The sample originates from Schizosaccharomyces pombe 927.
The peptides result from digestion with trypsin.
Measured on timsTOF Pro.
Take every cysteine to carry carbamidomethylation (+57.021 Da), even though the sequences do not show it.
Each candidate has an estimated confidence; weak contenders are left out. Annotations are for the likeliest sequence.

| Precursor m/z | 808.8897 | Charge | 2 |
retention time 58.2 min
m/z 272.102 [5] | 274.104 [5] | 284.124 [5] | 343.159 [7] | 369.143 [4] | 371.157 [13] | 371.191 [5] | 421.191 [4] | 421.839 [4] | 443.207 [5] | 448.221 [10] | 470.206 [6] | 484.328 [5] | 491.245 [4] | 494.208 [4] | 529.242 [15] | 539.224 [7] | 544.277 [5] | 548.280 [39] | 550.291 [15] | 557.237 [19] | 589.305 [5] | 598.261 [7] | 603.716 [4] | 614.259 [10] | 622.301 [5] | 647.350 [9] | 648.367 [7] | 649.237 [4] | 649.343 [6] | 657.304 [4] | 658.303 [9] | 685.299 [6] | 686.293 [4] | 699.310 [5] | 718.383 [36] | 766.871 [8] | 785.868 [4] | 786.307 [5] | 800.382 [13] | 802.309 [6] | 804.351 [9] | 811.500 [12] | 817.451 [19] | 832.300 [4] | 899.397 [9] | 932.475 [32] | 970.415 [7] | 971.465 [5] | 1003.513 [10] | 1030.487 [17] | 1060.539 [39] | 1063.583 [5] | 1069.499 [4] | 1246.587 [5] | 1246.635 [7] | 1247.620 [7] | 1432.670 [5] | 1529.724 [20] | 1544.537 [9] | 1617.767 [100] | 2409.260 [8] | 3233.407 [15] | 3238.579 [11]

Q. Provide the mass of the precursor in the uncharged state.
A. Subtract 1.00728 from the m/z and multiply the result by 2: 1615.765 Da.

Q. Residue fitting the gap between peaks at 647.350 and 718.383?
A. Taking the difference yields 71.033, in agreement with alanine (A), residue mass 71.037.

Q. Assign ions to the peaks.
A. [(548.280, "y5"), (647.350, "y6"), (718.383, "y7"), (817.451, "y8"), (932.475, "y9"), (1003.513, "y10"), (1060.539, "y11"), (1246.635, "y12"), (1432.670, "y14"), (1529.724, "y15"), (371.157, "b4"), (557.237, "b5"), (614.259, "b6"), (685.299, "b7"), (899.397, "b9"), (970.415, "b10"), (1069.499, "b11"), (539.224, "b5-H2O"), (343.159, "a4"), (529.242, "a5"), (657.304, "a7"), (800.382, "p-NH3²⁺"), (284.124, "int. PGE"), (470.206, "int. PGEW"), (598.261, "int. PGEWGA")]

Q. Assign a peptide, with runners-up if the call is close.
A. SPGEWGADVAVGSTQR
Confidence: high
Other possibilities: -

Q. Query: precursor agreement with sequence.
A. Error +3.6 ppm vs. calculated m/z 808.8868.

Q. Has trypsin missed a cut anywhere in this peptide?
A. There are none.

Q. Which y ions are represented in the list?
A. y5, y6, y7, y8, y9, y10, y11, y12, y14 and y15.

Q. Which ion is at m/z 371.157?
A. m/z 371.157 corresponds to b4, i.e. the first 4 residues (SPGE), charge 1+.